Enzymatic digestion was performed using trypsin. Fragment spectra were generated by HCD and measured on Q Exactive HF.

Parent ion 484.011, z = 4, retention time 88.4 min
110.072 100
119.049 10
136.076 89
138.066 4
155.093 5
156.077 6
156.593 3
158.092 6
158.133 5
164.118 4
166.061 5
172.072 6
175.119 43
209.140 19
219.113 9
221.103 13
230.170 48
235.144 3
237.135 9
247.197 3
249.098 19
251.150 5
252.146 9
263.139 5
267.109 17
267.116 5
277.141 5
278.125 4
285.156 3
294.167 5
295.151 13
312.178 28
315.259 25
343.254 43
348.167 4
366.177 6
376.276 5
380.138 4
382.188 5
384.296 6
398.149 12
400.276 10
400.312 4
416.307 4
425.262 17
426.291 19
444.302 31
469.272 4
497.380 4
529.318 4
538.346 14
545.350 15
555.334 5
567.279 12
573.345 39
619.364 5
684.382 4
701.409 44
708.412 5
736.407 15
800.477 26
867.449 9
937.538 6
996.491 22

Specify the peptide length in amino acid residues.
The peptide has 13 residues.

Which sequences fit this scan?
1. (+229.16)-ITEYMEHVYLIHR: high, 99%

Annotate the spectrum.
175.119 (y1) | 312.178 (y2) | 156.593 (y2(2+)) | 425.262 (y3) | 538.346 (y4) | 701.409 (y5) | 800.477 (y6) | 937.538 (y7) | 469.272 (y7(2+)) | 343.254 (b1) | 444.302 (b2) | 573.345 (b3) | 736.407 (b4) | 867.449 (b5) | 996.491 (b6) | 567.279 (b7(2+)) | 158.092 (y1-17) | 294.167 (y2-18) | 295.151 (y2-17) | 684.382 (y5-17) | 426.291 (b2-18) | 555.334 (b3-18) | 315.259 (a1) | 416.307 (a2) | 545.350 (a3) | 708.412 (a4) | 209.140 (int HV-28) | 235.144 (int VY-28) | 237.135 (int HV) | 249.098 (int EH-18) | 251.150 (int IH) | 263.139 (int VY) | 267.109 (int EH) | 348.167 (int EHV-18) | 366.177 (int EHV) | 380.138 (int MEH-18) | 398.149 (int MEH) | 110.072 (immonium H) | 136.076 (immonium Y) | 230.170 (whole tag)

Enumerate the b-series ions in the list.
b1, b2, b3, b4, b5, b6 and b7.

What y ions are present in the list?
y1, y2, y3, y4, y5, y6 and y7.

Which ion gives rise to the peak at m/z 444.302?
The peak at m/z 444.302 is assigned to b2, which represents the first 2 residues (IT), charge 1+.

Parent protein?
Oxysterol-binding protein-related protein 2 (OSBPL2, Q9H1P3), residues 107 to 119.